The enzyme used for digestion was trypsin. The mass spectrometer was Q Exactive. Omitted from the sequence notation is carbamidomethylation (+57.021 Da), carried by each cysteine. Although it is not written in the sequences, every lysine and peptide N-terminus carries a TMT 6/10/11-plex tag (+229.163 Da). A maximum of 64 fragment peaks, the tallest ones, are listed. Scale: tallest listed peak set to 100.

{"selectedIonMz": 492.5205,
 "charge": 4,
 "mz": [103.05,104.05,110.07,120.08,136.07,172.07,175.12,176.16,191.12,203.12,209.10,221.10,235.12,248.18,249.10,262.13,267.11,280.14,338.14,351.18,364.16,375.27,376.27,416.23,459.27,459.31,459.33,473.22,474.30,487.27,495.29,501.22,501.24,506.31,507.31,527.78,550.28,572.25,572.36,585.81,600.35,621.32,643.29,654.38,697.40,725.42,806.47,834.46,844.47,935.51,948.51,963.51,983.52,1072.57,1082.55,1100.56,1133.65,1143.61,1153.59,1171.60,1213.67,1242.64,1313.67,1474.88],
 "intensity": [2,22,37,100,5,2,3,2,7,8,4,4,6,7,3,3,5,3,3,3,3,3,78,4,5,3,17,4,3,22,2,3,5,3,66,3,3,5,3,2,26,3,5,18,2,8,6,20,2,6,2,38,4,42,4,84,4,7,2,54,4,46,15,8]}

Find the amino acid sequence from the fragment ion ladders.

A precursor at m/z 492.5205 with charge 4+ means a neutral mass of 1966.053 Da.

y series read C-terminus first; origin at water plus a proton (19.018):
y1 376.27: +357.25 = K(+229.16)
y2 507.31: +131.04 = M
y3 654.38: +147.07 = F
y4 725.42: +71.04 = A
Remainder from the last y ion to MH+: 1241.64 = a stretch of undetermined residues

The b series is read from the N-terminus and starts from a proton (1.007):
b 416.23: +415.22 = tentatively W, or A + D, or E + G, after taking off the terminal +229.16, order unknown
b 487.27: +71.04 = A
b 600.35: +113.08 = L/I
b 697.40: +97.05 = P
b 834.46: +137.06 = H
b 963.51: +129.05 = E
b 1100.56: +137.05 = H
b 1171.60: +71.04 = A
b 1242.64: +71.04 = A
b 1313.67: +71.03 = A
Step from the last b ion to MH+ less water: 635.38 = a stretch of undetermined residues

Result: {415.22}ALPHEHAAAFMK, incomplete where a mass is shown. I and L are not distinguished.

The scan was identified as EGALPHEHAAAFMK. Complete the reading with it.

415.22: [TMT6plex]-EG, 415.227 by calculation
Whole peptide: calculated 1966.050 Da, measured 1966.053.

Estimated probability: 99%
Interpreted peaks:
| m/z | ion |
|---|---|
| 120.08 | F immonium |
| 1100.56 | b8 |
| 376.27 | y1 |
| 507.31 | y2 |
| 1171.60 | b9 |
| 1242.64 | b10 |
| 1072.57 | a8 |
| 963.51 | b7 |
| 110.07 | H immonium |
| 600.35 | b4 |
| 104.05 | M immonium |
| 487.27 | b3 |
| 834.46 | b6 |
| 654.38 | y3 |
| 1313.67 | b11 |
| 725.42 | y4 |
| 1143.61 | a9 |
| 935.51 | a7 |
| 806.47 | a6 |
| 235.12 | internal PH |
| 267.11 | internal HE |
| 643.29 | internal PHEHAA |
| 572.25 | internal PHEHA |
| 459.27 | a3 |
| 209.10 | internal HA |
| 416.23 | b2 |
| 1082.55 | b8-H2O |
| 572.36 | a4 |
| 249.10 | internal HE-H2O |
| 280.14 | internal HAA |
| 338.14 | internal EHA |
| 364.16 | internal PHE |
| 501.22 | internal PHEH |
| 351.18 | internal HAAA |
| 697.40 | b5 |
| 1153.59 | b9-H2O |